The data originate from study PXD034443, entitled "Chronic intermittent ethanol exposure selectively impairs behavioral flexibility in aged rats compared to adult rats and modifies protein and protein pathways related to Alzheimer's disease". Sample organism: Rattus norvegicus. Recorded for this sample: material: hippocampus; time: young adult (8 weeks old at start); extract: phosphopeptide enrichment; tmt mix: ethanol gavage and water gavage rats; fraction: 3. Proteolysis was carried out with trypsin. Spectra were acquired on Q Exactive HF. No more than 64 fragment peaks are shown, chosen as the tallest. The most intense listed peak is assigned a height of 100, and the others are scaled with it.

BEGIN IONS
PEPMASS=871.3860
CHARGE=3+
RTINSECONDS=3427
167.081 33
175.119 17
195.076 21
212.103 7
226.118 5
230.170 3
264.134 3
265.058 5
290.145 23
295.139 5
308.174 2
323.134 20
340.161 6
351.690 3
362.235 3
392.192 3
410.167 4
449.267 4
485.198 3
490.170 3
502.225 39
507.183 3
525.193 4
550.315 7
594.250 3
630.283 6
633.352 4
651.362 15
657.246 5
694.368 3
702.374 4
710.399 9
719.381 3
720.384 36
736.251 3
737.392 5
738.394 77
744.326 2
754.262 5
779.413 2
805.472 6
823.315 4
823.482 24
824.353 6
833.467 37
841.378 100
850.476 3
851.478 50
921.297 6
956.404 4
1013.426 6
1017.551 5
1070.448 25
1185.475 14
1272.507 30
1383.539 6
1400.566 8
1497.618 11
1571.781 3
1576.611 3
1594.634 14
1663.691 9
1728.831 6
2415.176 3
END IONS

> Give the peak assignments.
175.119 [y1+] | 290.145 [y2+] | 502.225 [y4+] | 630.283 [y5+] | 744.326 [y6+] | 841.378 [y7+] | 956.404 [y8+] | 1013.426 [y9+] | 1070.448 [y10+] | 1185.475 [y11+] | 1272.507 [y12+] | 1400.566 [y13+] | 1497.618 [y14+] | 362.235 [b1+] | 449.267 [b2+] | 550.315 [b3+] | 651.362 [b4+] | 738.394 [b5+] | 851.478 [b6+] | 485.198 [y4-NH3+] | 824.353 [y7-NH3+] | 1383.539 [y13-NH3+] | 1663.691 [y16-H3PO4+] | 633.352 [b4-H2O+] | 720.384 [b5-H2O+] | 833.467 [b6-H2O+] | 1017.551 [b8-H3PO4+] | 710.399 [a5+] | 823.482 [a6+] | 212.103 [int(PN)] | 226.118 [int(PQ)] | 265.058 [int(PS(+79.97))] | 340.161 [int(PNQ)] | 490.170 [int(PS(+79.97)PQ)]

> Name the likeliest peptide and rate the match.
(+304.21)-GSTTSIPS(+79.97)PQSDGGDPNQPDDR - 0.99

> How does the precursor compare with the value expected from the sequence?
The computed m/z is 871.3859; the error is therefore +0.1 ppm.

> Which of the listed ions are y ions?
y1, y2, y4, y5, y6, y7, y8, y9, y10, y11, y12, y13 and y14.